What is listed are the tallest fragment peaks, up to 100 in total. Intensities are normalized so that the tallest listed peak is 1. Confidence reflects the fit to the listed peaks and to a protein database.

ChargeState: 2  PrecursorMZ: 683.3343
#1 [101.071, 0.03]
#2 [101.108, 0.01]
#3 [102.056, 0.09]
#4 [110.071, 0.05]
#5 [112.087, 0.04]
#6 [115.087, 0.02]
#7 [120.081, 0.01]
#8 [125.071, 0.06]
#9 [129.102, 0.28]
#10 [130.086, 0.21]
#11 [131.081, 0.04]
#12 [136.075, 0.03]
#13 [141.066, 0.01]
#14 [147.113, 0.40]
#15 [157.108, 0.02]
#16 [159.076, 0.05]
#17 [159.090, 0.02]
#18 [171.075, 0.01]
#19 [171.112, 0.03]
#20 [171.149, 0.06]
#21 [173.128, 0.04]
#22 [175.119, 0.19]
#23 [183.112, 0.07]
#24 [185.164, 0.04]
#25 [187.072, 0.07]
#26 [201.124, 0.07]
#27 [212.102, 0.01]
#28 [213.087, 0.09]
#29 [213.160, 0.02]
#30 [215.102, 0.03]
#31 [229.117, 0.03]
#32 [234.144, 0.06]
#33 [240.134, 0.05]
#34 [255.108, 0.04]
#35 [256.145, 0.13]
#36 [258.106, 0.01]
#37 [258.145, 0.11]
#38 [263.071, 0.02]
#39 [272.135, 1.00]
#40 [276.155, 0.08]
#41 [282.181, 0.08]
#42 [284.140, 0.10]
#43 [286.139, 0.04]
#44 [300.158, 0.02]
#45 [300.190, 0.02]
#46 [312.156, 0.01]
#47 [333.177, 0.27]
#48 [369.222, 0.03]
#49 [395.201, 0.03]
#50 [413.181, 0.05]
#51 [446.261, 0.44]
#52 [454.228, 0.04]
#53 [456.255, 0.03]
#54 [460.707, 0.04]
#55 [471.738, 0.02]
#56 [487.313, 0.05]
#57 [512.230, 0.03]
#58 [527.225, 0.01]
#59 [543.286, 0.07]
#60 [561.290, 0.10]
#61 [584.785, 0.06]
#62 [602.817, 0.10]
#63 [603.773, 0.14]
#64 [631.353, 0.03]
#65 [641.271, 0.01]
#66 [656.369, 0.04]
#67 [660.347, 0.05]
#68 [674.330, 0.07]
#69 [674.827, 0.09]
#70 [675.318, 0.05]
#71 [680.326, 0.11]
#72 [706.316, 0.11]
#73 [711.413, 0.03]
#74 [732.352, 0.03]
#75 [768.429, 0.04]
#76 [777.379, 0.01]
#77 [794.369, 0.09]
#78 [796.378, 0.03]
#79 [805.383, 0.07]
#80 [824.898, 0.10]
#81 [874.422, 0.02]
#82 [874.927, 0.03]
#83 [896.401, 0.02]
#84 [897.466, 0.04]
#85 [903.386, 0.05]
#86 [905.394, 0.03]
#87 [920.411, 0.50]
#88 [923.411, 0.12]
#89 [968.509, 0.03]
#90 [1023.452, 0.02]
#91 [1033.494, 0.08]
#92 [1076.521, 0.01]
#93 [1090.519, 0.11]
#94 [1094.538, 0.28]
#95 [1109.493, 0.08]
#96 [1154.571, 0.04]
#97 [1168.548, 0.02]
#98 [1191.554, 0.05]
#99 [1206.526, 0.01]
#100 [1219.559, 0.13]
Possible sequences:
1) RDGFTEVDLGEK: confident
Elemental formula: C58H92N16O22
Monoisotopic mass: 1364.6572 Da
Precursor error: -2.3 ppm
Share of listed intensity explained: 62%
Cleavages seen: 8 of 11
Protein: Tryptophan halogenase (MXAN_1285, Q1DCT1)
Protein's organism: Myxococcus xanthus
Measured neutral mass: 1364.654 Da
Annotation: 101.108 imm. K, 102.056 imm. E, 112.087 imm. R-NH3, 120.081 imm. F, 129.102 y1-H2O, 130.086 y1-NH3, 147.113 y1, 171.112 int LG, 187.072 int GE, 201.124 int EV-CO, 215.102 int VD, 229.117 int EV, 255.108 b2-NH3, 258.145 y2-H2O, 272.135 b2, 276.155 y2, 286.139 int DLG, 300.158 int LGE, 333.177 y3, 395.201 y7++, 446.261 y4, 460.707 b8++, 561.290 y5, 674.330 precursor-H2O++, 674.827 precursor-NH3++, 706.316 b6, 805.383 b7, 903.386 b8-NH3, 920.411 b8, 1033.494 b9, 1076.521 y10-H2O, 1090.519 b10, 1094.538 y10, 1191.554 y11-H2O, 1219.559 b11
Apparently also in the isolation window: GTPWENPEGYSK (2+, m/z 682.81): 159.076 b2, 234.144 y2, 454.228 y4, 680.326 y6, 794.369 y7, 923.411 y8, 1109.493 y9

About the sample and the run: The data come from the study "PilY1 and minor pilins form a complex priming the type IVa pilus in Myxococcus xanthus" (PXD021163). The biological source of the sample is Myxococcus xanthus DK 1622. The protease used was trypsin. Instrument = Q Exactive.